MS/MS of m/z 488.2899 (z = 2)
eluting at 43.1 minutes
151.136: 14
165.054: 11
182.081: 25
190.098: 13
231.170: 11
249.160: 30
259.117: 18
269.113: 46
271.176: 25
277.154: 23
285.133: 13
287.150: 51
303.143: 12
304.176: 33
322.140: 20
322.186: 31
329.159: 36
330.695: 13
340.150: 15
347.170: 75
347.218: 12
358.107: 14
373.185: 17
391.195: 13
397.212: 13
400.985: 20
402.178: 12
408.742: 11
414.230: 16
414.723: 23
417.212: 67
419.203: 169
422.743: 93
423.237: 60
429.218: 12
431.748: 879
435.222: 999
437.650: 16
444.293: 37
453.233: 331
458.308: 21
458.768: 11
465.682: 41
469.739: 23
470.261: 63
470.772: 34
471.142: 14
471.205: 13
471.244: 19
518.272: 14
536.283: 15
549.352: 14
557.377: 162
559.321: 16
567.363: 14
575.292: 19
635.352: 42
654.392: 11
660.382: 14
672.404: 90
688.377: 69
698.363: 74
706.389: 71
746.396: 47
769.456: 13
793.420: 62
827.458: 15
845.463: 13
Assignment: FRDVGIRL
Confidence: 99%
Mods: none
Chemical formula: C44H74N14O11
Error: -0.9 ppm
Matched intensity: 19%
Bonds covered: 6 of 7
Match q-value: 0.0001
Species: Homo sapiens
Precursor neutral mass: 974.565 Da
Order taken from the database: F1-R2
Peak annotations: y4 = 458.308, y5 +V = 557.377, y6 +D = 672.404, b2 +FR = 304.176, b3 +D = 419.203, b4 +V = 518.272, b5 +G = 575.292, b6 +I = 688.377, b7++ +R = 422.743, y2-NH3 = 271.176, y6-H2O = 654.392, b2-NH3 = 287.150, b3-NH3 = 402.178, b7-NH3 = 827.458, b7-NH3++ = 414.230, a6 = 660.382

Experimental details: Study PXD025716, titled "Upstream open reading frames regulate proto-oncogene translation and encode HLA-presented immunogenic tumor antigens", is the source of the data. The origin of the sample is Homo sapiens. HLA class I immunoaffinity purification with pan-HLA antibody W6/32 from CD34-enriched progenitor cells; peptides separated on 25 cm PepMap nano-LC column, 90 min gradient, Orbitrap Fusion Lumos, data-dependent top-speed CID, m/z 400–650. Recorded for this sample: material: CD34-enriched hematopoietic progenitor cells from mobilized blood; clinical group: benign (no hematological malignancy); extract: HLA class I peptides (W6/32 immunoaffinity); method: nano-LC-MS/MS, Orbitrap Fusion Lumos, CID, positive. The experiment did not involve protease digestion of the sample. Frag. method: CID.